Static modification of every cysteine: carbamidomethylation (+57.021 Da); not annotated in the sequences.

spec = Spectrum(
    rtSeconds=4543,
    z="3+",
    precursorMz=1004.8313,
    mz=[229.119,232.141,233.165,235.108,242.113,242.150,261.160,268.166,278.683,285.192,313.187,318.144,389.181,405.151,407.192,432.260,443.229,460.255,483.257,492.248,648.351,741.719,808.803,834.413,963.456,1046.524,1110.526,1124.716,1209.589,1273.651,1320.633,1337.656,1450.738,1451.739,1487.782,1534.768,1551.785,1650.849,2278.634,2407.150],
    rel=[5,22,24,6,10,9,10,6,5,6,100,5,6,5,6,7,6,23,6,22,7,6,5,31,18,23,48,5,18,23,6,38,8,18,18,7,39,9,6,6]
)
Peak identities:
int(IF-CO): 233.165
int(FS): 235.108
int(QI): 242.150
int(IF): 261.160
a3: 285.192
b3: 313.187
int(FSTA): 407.192
a4: 432.260
b4-NH3: 443.229
b4: 460.255
y4: 492.248
y5: 648.351
y7: 834.413
y8: 963.456
y9-CH4SO: 1046.524
y9: 1110.526
y10: 1209.589
y11-CH4SO: 1273.651
y11-NH3: 1320.633
y11: 1337.656
y12: 1450.738
y13-CH4SO: 1487.782
y13-NH3: 1534.768
y13: 1551.785
y14: 1650.849
Suggested sequence: AQIFSTAADNQNTVTIQVFEGERPM[+15.9949]TK - 0.90
Modifications: oxidation on M25 | Formula: C129H206N36O45S | Cleavages seen: 12 of 26 | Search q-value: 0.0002 | Order not fixed by the main ion series: A1-I3, S5-T13, G21-E22, P24-K27

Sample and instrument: Digestion: trypsin. Tandem mass spectra were obtained on Q Exactive.